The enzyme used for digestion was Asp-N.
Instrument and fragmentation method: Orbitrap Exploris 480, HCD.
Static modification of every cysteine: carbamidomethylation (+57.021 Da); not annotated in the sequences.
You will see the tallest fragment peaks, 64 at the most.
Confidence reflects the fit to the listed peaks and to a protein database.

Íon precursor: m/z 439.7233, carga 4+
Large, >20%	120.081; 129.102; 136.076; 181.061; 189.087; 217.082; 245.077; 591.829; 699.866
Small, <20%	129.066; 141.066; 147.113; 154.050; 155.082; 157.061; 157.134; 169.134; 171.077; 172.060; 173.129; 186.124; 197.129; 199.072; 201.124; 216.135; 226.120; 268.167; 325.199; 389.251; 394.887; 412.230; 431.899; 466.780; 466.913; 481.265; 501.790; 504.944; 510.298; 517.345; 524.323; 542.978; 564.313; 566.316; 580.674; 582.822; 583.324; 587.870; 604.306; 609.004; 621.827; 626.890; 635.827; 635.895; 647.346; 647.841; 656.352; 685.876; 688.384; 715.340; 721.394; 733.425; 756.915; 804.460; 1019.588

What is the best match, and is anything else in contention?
{"DEISEYSKASEKNKK": "high, 99%"}

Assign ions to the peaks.
147.113 y1; 389.251 y3; 517.345 y4; 216.135 y5³⁺; 733.425 y6; 804.460 y7; 466.780 y8²⁺; 1019.588 y9; 510.298 y9²⁺; 591.829 y10²⁺; 394.887 y10³⁺; 656.352 y11²⁺; 699.866 y12²⁺; 466.913 y12³⁺; 245.077 b2; 129.102 y1-H2O; 582.822 y10-H2O²⁺; 647.346 y11-H2O²⁺; 647.841 y11-NH3²⁺; 217.082 a2; 173.129 internal IS-CO; 201.124 internal IS; 136.076 Imm-Y; 583.324 y10-H2O²⁺ 13C

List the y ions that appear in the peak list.
y1, y3, y4, y5, y6, y7, y8, y9, y10, y11 and y12.

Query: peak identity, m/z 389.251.
m/z 389.251 is identified as y3, representing the last 3 residues (NKK), charge 1+.

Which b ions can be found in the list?
b2.